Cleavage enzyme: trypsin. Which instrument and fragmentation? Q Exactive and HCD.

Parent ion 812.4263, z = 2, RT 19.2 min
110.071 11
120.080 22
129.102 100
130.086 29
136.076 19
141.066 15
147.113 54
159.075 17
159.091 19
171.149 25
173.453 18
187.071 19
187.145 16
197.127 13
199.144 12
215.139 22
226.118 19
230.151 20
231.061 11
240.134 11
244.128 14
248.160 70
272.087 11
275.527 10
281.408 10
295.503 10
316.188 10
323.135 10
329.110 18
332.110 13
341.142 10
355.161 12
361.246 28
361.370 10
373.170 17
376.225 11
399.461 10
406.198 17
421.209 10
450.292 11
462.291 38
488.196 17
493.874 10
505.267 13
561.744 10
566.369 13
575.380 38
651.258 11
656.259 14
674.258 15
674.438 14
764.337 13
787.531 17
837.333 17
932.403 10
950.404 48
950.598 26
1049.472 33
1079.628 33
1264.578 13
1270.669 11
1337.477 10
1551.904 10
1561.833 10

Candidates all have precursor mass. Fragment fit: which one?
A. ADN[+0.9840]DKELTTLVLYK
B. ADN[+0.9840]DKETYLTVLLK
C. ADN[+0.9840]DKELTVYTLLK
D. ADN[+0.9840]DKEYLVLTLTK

It is D, ADN[+0.9840]DKEYLVLTLTK.

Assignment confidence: near certain
Annotation: 129.10 [y1-H2O], 130.09 [y1-NH3], 136.08 [Y immonium], 147.11 [y1], 159.08 [a2], 187.07 [b2], 187.15 [LT-CO internal], 197.13 [LT-H2O internal], 215.14 [LT internal], 230.15 [y2-H2O], 231.06 [DN[+0.9840] internal], 244.13 [DK internal], 248.16 [y2], 316.19 [TLT internal], 355.16 [DKE-H2O internal], 361.25 [y3], 373.17 [DKE internal], 376.23 [YLV internal], 406.20 [EYL internal], 421.21 [KEY internal], 462.29 [y4], 488.20 [N[+0.9840]DKE internal], 505.27 [EYLV internal], 575.38 [y5], 656.26 [b6-H2O], 674.26 [b6], 674.44 [y6], 787.53 [y7], 837.33 [b7], 932.40 [b8-H2O], 950.40 [b8], 950.60 [y8], 1049.47 [b9], 1079.63 [y9]